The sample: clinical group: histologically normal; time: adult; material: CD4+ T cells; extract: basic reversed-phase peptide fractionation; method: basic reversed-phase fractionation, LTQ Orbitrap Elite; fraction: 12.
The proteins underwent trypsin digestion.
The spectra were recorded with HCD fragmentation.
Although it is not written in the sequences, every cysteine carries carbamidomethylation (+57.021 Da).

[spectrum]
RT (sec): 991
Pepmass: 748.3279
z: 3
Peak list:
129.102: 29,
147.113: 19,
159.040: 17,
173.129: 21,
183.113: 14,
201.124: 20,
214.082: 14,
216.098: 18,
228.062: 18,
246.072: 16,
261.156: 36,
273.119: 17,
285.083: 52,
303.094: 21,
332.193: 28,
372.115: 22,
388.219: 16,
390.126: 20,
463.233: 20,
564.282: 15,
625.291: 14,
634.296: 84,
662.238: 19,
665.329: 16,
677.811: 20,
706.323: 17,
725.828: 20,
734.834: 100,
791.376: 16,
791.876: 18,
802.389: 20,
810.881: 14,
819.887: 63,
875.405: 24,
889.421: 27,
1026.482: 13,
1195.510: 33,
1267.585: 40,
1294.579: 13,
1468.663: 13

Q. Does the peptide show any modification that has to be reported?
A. Yes, this peptide carries carbamylation on the N-terminus and deamidation on N1.

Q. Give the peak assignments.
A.
- y15^2, 734.834
- y12^2, 634.296
- y17^2, 819.887
- b3-H2O, 285.083
- y12, 1267.585
- y2, 261.156
- y1-H2O, 129.102
- y3, 332.193
- y8, 889.421
- y18-NH3^2, 875.405
- b4-H2O, 372.115
- b3, 303.094
- y15-H2O^2, 725.828
- y7, 802.389
- y4, 463.233
- b4, 390.126
- y13^2, 677.811
- y1, 147.113
- b7, 662.238
- b2-H2O, 228.062
- y16^2+i, 791.876
- int SQ, 216.098
- y14^2, 706.323
- int SQG, 273.119
- b1, 159.040
- b2, 246.072
- y16^2, 791.376
- y6, 665.329
- y5, 564.282
- y12-H2O^2, 625.291
- y17-H2O^2, 810.881
- y15, 1468.663
- y9, 1026.482

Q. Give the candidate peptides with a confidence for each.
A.
* (carb)-N(deam)SGSSQGLGGSPGSHSHTTMANK, probability 99%

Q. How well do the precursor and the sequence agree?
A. The calculated m/z equals 748.3296; accordingly, the error equals -2.2 ppm.